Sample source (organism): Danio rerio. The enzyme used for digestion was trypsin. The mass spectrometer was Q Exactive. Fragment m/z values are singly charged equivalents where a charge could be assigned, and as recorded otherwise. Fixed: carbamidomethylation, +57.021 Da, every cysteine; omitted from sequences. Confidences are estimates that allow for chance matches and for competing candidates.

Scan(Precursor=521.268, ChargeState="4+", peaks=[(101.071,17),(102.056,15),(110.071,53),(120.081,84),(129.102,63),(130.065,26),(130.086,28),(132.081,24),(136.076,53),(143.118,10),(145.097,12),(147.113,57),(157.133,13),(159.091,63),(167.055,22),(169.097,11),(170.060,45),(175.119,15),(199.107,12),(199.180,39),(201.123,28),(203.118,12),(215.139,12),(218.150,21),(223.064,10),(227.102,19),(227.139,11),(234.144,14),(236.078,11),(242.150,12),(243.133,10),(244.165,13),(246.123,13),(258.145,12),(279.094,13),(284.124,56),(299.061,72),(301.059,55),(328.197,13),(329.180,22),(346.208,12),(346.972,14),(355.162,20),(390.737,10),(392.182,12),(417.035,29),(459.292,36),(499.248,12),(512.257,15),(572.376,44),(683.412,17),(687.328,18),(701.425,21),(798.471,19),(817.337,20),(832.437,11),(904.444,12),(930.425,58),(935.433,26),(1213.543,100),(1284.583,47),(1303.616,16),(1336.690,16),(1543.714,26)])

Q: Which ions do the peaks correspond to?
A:
y1	147.11
y2	218.15
y3	346.21
y4	459.29
y5	572.38
y6	701.43
y7	798.47
b6	817.34
b7	930.43
b10	1213.54
b11	1284.58
y1-H2O	129.10
y1-NH3	130.09
y2-NH3	201.12
y3-H2O	328.20
y3-NH3	329.18
y6-H2O	683.41
y7-H2O²⁺	390.74
int PA	169.10
int PE-CO	199.11
int EL-CO	215.14
int PE	227.10
int LQ	242.15
int EL	243.13
int PAD	284.12
int PADA	355.16
imm Q	101.07
imm E	102.06
imm H	110.07
imm F	120.08
imm Y	136.08

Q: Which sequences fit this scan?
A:
- FMHTYHLPADAPELLQAK | high